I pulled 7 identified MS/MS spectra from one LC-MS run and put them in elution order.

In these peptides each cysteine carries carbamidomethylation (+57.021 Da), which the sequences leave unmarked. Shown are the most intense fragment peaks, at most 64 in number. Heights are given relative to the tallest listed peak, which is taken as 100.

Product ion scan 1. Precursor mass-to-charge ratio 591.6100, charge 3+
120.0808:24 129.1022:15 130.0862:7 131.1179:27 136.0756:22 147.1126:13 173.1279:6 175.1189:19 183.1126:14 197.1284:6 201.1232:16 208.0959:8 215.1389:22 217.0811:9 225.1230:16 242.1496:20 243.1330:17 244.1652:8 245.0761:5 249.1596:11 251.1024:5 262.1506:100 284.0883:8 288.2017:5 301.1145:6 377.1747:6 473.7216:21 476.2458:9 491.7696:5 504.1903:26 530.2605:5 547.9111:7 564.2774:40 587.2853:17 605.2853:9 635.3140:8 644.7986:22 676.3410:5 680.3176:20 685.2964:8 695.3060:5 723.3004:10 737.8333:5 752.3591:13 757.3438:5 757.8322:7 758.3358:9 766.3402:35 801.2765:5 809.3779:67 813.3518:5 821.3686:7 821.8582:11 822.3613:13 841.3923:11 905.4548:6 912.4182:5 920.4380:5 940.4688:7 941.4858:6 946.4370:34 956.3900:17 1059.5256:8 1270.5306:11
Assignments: 175.1189 (y1) | 262.1506 (y2) | 377.1747 (y3) | 476.2458 (y4) | 605.2853 (y5) | 752.3591 (y6) | 809.3779 (y7) | 946.4370 (y8) | 473.7216 (y8^2) | 1059.5256 (y9) | 530.2605 (y9^2) | 587.2853 (y10^2) | 644.7986 (y11^2) | 680.3176 (y12^2) | 737.8333 (y13^2) | 766.3402 (y14^2) | 242.1496 (b2) | 757.8322 (y14-17^2) | 821.3686 (y15-18^2) | 821.8582 (y15-17^2) | 225.1230 (b2-17) | 301.1145 (int. QGD) | 120.0808 (immonium F) | 758.3358 (y14-17^2+i) | 822.3613 (y15-17^2+i)
Top candidate: LQGDAN(+0.98)NLHGFEVDSR (very likely); else LQGDANN(+0.98)LHGFEVDSR (long shot)
Localization is not certain.
Modified residues: deamidation on N6; Molecular formula: C74H113N23O28; Theoretical neutral mass: 1771.8125 Da; Precursor mass error: -2.5 ppm; Protein match: DNA-directed RNA polymerases I, II, and III subunit RPABC3 (POLR2H, P52434); Residues: 125-140; Stretches of unproven order: L1-Q2

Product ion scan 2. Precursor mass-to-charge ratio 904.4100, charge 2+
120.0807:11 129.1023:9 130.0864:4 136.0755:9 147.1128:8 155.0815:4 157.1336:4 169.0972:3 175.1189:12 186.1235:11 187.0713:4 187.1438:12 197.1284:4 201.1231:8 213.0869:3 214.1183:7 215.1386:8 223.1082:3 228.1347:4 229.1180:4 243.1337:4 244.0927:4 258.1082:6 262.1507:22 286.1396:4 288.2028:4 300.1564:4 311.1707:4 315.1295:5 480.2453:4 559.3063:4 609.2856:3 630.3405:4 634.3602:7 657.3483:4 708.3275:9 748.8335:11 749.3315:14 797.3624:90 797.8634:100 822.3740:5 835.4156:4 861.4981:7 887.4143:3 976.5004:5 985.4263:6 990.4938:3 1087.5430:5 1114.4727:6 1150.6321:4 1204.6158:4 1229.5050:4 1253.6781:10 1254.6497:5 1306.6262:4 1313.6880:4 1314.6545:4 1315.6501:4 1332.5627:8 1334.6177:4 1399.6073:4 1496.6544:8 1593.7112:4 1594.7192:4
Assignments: 175.1189 (y1) | 262.1507 (y2) | 708.3275 (y6) | 822.3740 (y7) | 985.4263 (y8) | 1114.4727 (y9) | 1229.5050 (y10) | 1399.6073 (y12) | 1496.6544 (y13) | 748.8335 (y13^2) | 1593.7112 (y14) | 797.3624 (y14^2) | 214.1183 (b2) | 311.1707 (b3) | 186.1235 (a2) | 286.1396 (int. GLD) | 480.2453 (int. PPGLD) | 609.2856 (int. PPGLDE) | 120.0807 (immonium F) | 136.0755 (immonium Y) | 749.3315 (y13^2+i) | 797.8634 (y14^2+i) | 1594.7192 (y14+i)
Top candidate: NVPPGLDEYNPFSDSR at M+1 (very likely)
Modified residues: none; Molecular formula: C79H115N21O28; Theoretical neutral mass: 1805.8220 Da; Protein match: Secretory carrier-associated membrane protein 1 (SCAMP1, O15126); Residues: 29-44; Stretches of unproven order: N1-V2, G5-L6, P11-D14

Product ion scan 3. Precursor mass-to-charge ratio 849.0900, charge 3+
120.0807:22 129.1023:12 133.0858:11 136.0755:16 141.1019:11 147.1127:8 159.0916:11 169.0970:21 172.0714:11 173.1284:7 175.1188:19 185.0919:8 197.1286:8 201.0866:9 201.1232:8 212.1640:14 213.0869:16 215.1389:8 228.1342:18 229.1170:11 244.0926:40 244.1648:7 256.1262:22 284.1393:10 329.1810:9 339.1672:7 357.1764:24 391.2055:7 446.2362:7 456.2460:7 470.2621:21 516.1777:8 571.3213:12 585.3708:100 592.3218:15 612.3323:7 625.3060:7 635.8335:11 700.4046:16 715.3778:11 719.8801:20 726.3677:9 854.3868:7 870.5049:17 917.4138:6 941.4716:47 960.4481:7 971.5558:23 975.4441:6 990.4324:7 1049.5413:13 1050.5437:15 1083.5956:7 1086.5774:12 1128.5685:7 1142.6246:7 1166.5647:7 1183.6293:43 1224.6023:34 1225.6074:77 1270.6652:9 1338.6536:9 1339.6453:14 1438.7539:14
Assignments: 175.1188 (y1) | 585.3708 (y5) | 700.4046 (y6) | 870.5049 (y8) | 971.5558 (y9) | 1086.5774 (y10) | 1183.6293 (y11) | 592.3218 (y11^2) | 1270.6652 (y12) | 635.8335 (y12^2) | 1438.7539 (y14) | 719.8801 (y14^2) | 120.0807 (immonium F) | 159.0916 (immonium W)
Top candidate: FLQTEDSWVPASPDTGLDPLTVR at M+1 (very likely)
Modified residues: none; Molecular formula: C114H174N28O38; Theoretical neutral mass: 2543.2544 Da; Protein match: Ribonuclease P protein subunit p25-like protein (RPP25L, Q8N5L8); Residues: 89-111; Stretches of unproven order: F1-V9, P10-A11, G16-L17, P19-V22

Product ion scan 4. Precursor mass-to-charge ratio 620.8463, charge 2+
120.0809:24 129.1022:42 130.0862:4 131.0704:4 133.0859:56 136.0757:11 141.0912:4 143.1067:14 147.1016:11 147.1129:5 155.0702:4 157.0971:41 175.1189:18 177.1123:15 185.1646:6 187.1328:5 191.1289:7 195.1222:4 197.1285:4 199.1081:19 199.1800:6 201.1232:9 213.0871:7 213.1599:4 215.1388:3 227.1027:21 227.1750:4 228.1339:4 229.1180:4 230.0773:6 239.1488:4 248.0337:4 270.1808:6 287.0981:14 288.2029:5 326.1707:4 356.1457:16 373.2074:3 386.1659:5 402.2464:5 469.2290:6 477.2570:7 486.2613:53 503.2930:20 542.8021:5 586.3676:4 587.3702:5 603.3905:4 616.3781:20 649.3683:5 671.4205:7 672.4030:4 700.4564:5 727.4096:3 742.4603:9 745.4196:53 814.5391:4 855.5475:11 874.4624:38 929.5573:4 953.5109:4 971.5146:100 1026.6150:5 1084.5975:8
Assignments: 175.1189 (y1) | 288.2029 (y2) | 402.2464 (y3) | 503.2930 (y4) | 616.3781 (y5) | 745.4196 (y6) | 874.4624 (y7) | 971.5146 (y8) | 486.2613 (y8^2) | 1084.5975 (y9) | 542.8021 (y9^2) | 157.0971 (b1) | 270.1808 (b2) | 727.4096 (y6-18) | 477.2570 (y8-18^2) | 129.1022 (a1) | 197.1285 (int. IT-18) | 199.1081 (int. PE-28) | 215.1388 (int. IT) | 227.1027 (int. PE) | 228.1339 (int. NL) | 356.1457 (int. PEE) | 469.2290 (int. LPEE)
Top candidate: (+43.01)-ILPEEITNLR (near certain)
Modified residues: carbamylation on the N-terminus; Molecular formula: C54H93N15O18; Theoretical neutral mass: 1239.6823 Da; Precursor mass error: -3.4 ppm; Protein match: Leucine-rich repeat-containing protein 40 (LRRC40, Q9H9A6); Residues: 142-151; Stretches of unproven order: none

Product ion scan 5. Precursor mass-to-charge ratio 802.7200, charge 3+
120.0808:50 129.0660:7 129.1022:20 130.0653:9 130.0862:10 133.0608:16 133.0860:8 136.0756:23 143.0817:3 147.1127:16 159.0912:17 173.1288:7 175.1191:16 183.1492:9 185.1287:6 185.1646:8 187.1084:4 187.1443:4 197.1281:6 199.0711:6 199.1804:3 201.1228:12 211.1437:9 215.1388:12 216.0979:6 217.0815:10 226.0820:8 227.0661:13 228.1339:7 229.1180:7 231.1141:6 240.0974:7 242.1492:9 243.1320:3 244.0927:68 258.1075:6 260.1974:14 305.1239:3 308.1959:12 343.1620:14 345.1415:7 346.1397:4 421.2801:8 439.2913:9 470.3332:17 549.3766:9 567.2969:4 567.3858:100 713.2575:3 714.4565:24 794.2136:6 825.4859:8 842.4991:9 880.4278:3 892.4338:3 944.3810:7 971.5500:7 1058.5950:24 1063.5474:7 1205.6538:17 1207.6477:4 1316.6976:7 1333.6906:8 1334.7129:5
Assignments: 147.1127 (y1) | 260.1974 (y2) | 187.1443 (y3^2) | 470.3332 (y4) | 567.3858 (y5) | 714.4565 (y6) | 842.4991 (y7) | 971.5500 (y8) | 1058.5950 (y9) | 1205.6538 (y10) | 1333.6906 (y11) | 244.0927 (b2) | 343.1620 (b3) | 944.3810 (b8) | 129.1022 (y1-18) | 130.0862 (y1-17) | 825.4859 (y7-17) | 1316.6976 (y11-17) | 226.0820 (b2-18) | 227.0661 (b2-17) | 216.0979 (a2) | 183.1492 (int. PL-28) | 199.0711 (int. SE-18) | 211.1437 (int. PL) | 217.0815 (int. SE) | 228.1339 (int. QV) | 240.0974 (int. EQ-18) | 258.1075 (int. EQ) | 308.1959 (int. PPL) | 345.1415 (int. SEQ) | 421.2801 (int. PPLL) | 120.0808 (immonium F) | 159.0912 (immonium W)
Top candidate: DQVGEDNWQQFSEQFPPLLK at M+1 (very likely)
Modified residues: none; Molecular formula: C109H157N27O35; Theoretical neutral mass: 2404.1335 Da; Protein match: Transportin-2 (TNPO2, O14787); Residues: 869-888; Stretches of unproven order: D1-Q2, G4-W8

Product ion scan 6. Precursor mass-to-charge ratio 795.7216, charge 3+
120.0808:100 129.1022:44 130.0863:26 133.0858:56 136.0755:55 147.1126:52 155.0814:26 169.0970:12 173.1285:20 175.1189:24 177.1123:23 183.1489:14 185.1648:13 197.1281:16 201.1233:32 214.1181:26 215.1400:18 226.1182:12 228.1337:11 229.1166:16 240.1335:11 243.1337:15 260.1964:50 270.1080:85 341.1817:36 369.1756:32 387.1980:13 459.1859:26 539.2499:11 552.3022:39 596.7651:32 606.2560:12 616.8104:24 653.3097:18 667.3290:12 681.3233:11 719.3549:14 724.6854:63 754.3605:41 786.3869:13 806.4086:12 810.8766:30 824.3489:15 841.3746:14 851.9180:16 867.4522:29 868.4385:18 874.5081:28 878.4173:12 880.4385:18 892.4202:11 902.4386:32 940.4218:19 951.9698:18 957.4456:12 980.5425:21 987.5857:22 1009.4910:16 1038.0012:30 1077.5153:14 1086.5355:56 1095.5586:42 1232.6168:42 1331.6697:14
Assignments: 147.1126 (y1) | 260.1964 (y2) | 552.3022 (y4) | 667.3290 (y5) | 754.3605 (y6) | 867.4522 (y7) | 980.5425 (y8) | 1095.5586 (y9) | 1232.6168 (y10) | 616.8104 (y10^2) | 1331.6697 (y11) | 851.9180 (y14^2) | 902.4386 (y15^2) | 951.9698 (y16^2) | 1009.4910 (y17^2) | 1038.0012 (y18^2) | 1086.5355 (y19^2) | 724.6854 (y19^3) | 214.1181 (b2) | 129.1022 (y1-18) | 130.0863 (y1-17) | 369.1756 (y6-17^2) | 786.3869 (y13-17^2) | 1077.5153 (y19-18^2) | 155.0814 (int. PG) | 173.1285 (int. VT-28) | 201.1233 (int. VT) | 215.1400 (int. EL-28) | 229.1166 (int. EV) | 243.1337 (int. EL) | 270.1080 (int. PGD) | 136.0755 (immonium Y)
Top candidate: (+43.01)-GLPGDVTNQEVHDLLSDYELK (near certain)
Modified residues: carbamylation on the N-terminus; Molecular formula: C103H161N27O38; Theoretical neutral mass: 2384.1496 Da; Precursor mass error: -2.8 ppm; Protein match: Ribonucleoprotein PTB-binding 1 (RAVER1, Q8IY67); Residues: 65-85; Stretches of unproven order: G1-L2, N8-E10, Y18-E19

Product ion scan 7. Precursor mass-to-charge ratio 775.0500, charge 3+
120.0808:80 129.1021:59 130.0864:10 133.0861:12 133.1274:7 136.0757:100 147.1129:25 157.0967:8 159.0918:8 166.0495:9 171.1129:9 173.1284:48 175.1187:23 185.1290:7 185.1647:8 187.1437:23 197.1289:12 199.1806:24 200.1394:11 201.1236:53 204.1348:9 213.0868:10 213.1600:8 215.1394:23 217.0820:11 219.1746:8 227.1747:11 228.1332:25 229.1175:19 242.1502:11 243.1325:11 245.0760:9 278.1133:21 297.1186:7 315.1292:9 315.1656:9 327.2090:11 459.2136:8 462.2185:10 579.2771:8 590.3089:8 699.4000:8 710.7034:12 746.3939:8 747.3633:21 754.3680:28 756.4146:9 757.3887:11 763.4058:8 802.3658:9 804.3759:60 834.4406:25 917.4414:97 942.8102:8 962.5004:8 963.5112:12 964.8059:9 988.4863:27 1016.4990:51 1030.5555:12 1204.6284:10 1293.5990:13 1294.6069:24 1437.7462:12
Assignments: 147.1129 (y1) | 204.1348 (y2) | 462.2185 (y4) | 747.3633 (y7) | 804.3759 (y8) | 1030.5555 (y10) | 754.3680 (b5) | 917.4414 (b6) | 459.2136 (b6^2) | 1016.4990 (b7) | 1293.5990 (b9) | 129.1021 (y1-18) | 130.0864 (y1-17) | 315.1656 (y3-18) | 171.1129 (int. IG) | 199.1806 (int. II-28) | 200.1394 (int. NI-28) | 201.1236 (int. LD-28) | 217.0820 (int. DE-28) | 227.1747 (int. II) | 228.1332 (int. NI) | 229.1175 (int. LD) | 245.0760 (int. DE) | 278.1133 (int. YN) | 120.0808 (immonium F) | 136.0757 (immonium Y)
Top candidate: (+43.01)-RFFPYYVYNIIGGLDEEGK (near certain)
Modified residues: carbamylation on the N-terminus; Molecular formula: C110H155N25O31; Theoretical neutral mass: 2322.1321 Da; Precursor mass error: -1.7 ppm; Protein match: Proteasome subunit beta type-1 (PSMB1, P20618); Residues: 128-146; Stretches of unproven order: R1-Y5, Y8-N9, G13-D15

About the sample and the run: Sample from Homo sapiens. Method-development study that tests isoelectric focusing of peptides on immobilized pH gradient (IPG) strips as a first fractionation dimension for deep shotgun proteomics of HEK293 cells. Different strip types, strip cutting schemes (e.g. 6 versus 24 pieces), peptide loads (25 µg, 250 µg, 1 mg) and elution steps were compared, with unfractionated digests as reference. Conditions of this sample: run type: fraction series; strain: HEK293; material: cells; dose: 250 µg peptide; fraction: 01. Digested with trypsin. Frag. method: HCD.